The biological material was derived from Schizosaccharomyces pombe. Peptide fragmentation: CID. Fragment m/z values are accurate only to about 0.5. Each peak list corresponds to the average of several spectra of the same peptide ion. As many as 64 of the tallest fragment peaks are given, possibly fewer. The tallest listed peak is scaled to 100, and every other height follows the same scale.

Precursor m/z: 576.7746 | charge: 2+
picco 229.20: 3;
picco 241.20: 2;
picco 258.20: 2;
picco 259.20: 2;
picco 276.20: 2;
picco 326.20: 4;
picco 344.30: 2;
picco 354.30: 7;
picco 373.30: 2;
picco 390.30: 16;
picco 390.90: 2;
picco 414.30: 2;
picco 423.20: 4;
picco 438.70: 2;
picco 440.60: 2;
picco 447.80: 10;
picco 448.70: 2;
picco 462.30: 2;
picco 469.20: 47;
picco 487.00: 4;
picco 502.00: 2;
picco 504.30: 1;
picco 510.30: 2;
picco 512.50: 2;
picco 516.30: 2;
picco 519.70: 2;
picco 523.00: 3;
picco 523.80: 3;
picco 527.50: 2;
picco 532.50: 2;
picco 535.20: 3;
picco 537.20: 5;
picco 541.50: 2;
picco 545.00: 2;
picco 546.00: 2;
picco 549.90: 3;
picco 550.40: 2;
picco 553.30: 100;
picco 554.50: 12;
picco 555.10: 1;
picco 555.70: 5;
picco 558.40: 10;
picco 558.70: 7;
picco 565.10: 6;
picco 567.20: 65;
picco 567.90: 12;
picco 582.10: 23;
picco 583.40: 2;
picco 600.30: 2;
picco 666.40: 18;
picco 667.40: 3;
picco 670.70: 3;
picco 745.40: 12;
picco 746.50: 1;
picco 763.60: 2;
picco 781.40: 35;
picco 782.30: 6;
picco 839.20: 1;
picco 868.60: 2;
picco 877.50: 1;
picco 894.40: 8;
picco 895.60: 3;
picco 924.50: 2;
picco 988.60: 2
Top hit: EEIDIYNEK
Assignment confidence: 99%
Alternative assignments: nothing close
Modifications: none; Calculated monoisotopic mass: 1151.5346 Da; Explained intensity: 57%; Cleavages seen: 6 of 8; Source protein: Ribonucleoside-diphosphate reductase large chain (cdc22, P36602); Species: Schizosaccharomyces pombe; Residues the ladder does not order: E8-K9
Peak annotations: 276.20: y2; 354.30: b3-H2O; 390.30: y3; 447.80: y7++; 469.20: b4-H2O; 535.20: y4-H2O; 553.30: y4; 567.90: prec-H2O++; 600.30: b5; 666.40: y5; 667.40: y5 13C; 745.40: b6-H2O; 746.50: b6-H2O 13C; 781.40: y6; 782.30: y6 13C; 894.40: y7; 895.60: y7 13C; 988.60: b8-H2O